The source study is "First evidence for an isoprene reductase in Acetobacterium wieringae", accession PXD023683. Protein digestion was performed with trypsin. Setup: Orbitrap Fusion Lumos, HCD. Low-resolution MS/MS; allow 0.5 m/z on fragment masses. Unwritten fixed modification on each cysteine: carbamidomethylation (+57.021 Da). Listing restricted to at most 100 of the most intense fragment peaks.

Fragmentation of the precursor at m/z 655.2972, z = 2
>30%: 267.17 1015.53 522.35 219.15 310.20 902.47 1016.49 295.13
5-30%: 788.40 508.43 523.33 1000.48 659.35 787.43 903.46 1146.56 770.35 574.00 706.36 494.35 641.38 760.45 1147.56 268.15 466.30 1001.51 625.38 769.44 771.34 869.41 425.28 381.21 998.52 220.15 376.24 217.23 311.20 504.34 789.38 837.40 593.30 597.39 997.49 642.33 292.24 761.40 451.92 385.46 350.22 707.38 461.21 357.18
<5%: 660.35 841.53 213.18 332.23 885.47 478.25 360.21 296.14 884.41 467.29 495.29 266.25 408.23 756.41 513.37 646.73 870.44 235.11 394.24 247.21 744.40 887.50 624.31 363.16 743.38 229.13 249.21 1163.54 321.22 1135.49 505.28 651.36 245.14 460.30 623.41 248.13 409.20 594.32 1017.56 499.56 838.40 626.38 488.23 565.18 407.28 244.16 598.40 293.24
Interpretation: YMLDQHPDYK (prob. 0.99)
Modified residues: none; Calculated monoisotopic mass: 1308.5809 Da; Bonds covered: 9 of 9; Order taken from the database: none
Annotation:
a2 267.17
y2-H2O 292.24
b2 295.13
y2 310.20
y3-H2O 407.28
y3 425.28
y4-H2O 504.34
y8++ 508.43
y4 522.35
y9++ 574.00
y5-H2O 641.38
b5 651.36
y5 659.35
y5 isotope 660.35
y6-H2O 769.44
b6-H2O or y6-NH3 770.35
y6 787.43
b6 788.40
b6 isotope 789.38
y7-H2O 884.41
y7 902.47
y7 isotope 903.46
y8-H2O 997.49
y8-NH3 998.52
b8 1000.48
b8 isotope 1001.51
y8 1015.53
y8 isotope 1016.49
y9 1146.56
y9 isotope 1147.56
b9 1163.54